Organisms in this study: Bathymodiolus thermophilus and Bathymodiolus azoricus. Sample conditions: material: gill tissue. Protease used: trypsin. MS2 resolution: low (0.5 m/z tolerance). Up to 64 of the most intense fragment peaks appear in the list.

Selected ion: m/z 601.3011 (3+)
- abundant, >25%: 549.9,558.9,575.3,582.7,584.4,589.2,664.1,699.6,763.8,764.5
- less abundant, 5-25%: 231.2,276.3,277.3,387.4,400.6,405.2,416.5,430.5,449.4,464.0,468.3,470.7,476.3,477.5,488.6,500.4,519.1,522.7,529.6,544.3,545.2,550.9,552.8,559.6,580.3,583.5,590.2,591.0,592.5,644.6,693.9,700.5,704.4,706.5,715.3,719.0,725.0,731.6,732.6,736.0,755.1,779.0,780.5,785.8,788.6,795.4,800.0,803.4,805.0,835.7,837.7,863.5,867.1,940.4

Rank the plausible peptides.
AGFEAIDVHMSDILAGR, very high, 99%

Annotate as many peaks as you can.
* 664.1 = y(12)++
* 699.6 = y(13)++
* 558.9 = y(15)+++
* 589.2 = b(6)
* 763.8 = y(14)++
* 549.9 = y(10)++
* 500.4 = y(9)++
* 276.3 = b(3)
* 476.3 = b(5)
* 837.7 = y(15)++
* 416.5 = y(4)
* 704.4 = b(7)
* 405.2 = b(4)
* 693.9 = b(13)++
* 529.6 = y(5)
* 590.2 = b(6) isotope
* 470.7 = b(9)++
* 785.8 = b(15)++
* 803.4 = b(8)
* 731.6 = y(7)
* 644.6 = y(6)
* 940.4 = b(9)

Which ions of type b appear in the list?
b3, b4, b5, b6, b7, b8, b9, b13 and b15.

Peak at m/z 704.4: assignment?
Peak at m/z 704.4, assigned b(7): the first 7 residues (AGFEAID), charge 1+.